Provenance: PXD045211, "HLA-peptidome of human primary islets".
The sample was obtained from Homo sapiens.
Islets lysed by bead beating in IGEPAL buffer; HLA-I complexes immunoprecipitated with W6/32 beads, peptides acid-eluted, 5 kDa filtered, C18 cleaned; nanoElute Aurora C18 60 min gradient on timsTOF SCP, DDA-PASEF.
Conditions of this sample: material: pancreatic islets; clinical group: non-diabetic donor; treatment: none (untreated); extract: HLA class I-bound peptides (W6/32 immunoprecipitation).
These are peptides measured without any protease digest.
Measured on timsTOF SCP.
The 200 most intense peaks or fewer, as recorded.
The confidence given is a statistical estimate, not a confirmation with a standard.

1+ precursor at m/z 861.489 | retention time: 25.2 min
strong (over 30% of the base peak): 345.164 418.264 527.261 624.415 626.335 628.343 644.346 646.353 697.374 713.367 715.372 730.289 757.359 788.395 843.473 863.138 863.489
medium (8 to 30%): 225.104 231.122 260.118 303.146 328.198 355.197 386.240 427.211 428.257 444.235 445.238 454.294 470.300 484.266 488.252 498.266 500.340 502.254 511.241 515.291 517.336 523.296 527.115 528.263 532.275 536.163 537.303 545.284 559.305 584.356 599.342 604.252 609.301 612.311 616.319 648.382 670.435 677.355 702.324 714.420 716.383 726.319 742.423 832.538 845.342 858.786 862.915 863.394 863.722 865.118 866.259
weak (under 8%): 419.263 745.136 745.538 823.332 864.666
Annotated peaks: 345.164 b3, 418.264 y4, 419.263 y4 iso1, 427.211 b4-NH3, 444.235 b4, 517.336 y5, 527.261 b5-H2O, 528.263 b5-H2O iso1, 545.284 b5, 626.335 b6-H2O, 644.346 b6, 648.382 y6, 697.374 b7-H2O, 715.372 b7, 716.383 b7 iso1, 843.473 precursor-H2O
Suggested sequence: NVMVTVAK [very high]
Modifications: none | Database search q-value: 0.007 | From protein: Signal peptide peptidase (HM13, Q8TCT9) | Position in protein: 227-234 | Taxon: Homo sapiens